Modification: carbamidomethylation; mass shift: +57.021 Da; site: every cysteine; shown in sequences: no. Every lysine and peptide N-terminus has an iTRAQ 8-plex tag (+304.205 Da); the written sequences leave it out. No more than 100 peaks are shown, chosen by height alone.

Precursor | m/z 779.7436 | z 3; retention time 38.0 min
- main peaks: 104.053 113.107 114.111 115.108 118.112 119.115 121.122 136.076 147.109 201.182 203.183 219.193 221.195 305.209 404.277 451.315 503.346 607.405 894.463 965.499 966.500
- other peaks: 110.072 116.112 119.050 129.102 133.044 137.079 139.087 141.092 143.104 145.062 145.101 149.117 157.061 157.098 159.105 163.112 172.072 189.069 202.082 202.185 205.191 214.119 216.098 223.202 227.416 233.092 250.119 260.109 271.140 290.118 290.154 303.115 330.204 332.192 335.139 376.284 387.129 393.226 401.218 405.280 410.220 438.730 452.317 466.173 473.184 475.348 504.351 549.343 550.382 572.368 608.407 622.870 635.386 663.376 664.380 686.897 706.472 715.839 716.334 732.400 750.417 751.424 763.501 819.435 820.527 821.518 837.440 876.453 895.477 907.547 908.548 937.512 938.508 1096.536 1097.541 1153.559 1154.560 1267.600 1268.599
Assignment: VVCSSGAMGNYSGGVGVK
Est. probability: 0.99
Molecular formula: C85[13C]14H165N27[15N]2O31S2
Theoretical neutral mass: 2336.2078 Da
Explained intensity: 74%
Protein: Methylated-DNA--protein-cysteine methyltransferase (MGMT, A0A452ET31)
Taxon: Capra hircus
Measured neutral mass: 2336.209 Da
Stretches of unproven order: S12-G13
Matched peaks: 451.315 = y1, 550.382 = y2, 607.405 = y3, 706.472 = y4, 763.501 = y5, 907.547 = y7, 404.277 = b1, 503.346 = b2, 663.376 = b3, 750.417 = b4, 837.440 = b5, 894.463 = b6, 965.499 = b7, 1096.536 = b8, 1153.559 = b9, 1267.600 = b10, 732.400 = b4-H2O, 819.435 = b5-H2O, 876.453 = b6-H2O, 376.284 = a1, 475.348 = a2, 635.386 = a3, 129.102 = int. GV-CO, 145.062 = int. SG, 157.098 = int. GV, 172.072 = int. GN, 189.069 = int. MG, 202.082 = int. SGG, 214.119 = int. GGV, 216.098 = int. SGA, 271.140 = int. GGVG, 466.173 = int. MGNY, 104.053 = immonium M, 133.044 = immonium C(cam), 136.076 = immonium Y, 305.209 = cleaved tag, 113.107 = reporter, 114.111 = reporter, 115.108 = reporter, 116.112 = reporter, 118.112 = reporter, 119.115 = reporter, 121.122 = reporter, 137.079 = immonium Y isotope, 405.280 = b1 isotope, 452.317 = y1 isotope, 504.351 = b2 isotope, 608.407 = y3 isotope, 664.380 = b3 isotope, 751.424 = b4 isotope, 908.548 = y7 isotope, 966.500 = b7 isotope, 1097.541 = b8 isotope, 1154.560 = b9 isotope, 1268.599 = b10 isotope

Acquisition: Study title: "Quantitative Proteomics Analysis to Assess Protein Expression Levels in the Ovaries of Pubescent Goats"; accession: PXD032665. Taxonomy: Capra hircus. Sample details: strain: Anhui white goat; material: ovary; itraq mix: prepubertal and pubertal ovaries. Enzyme: trypsin. Spectra from Q Exactive HF.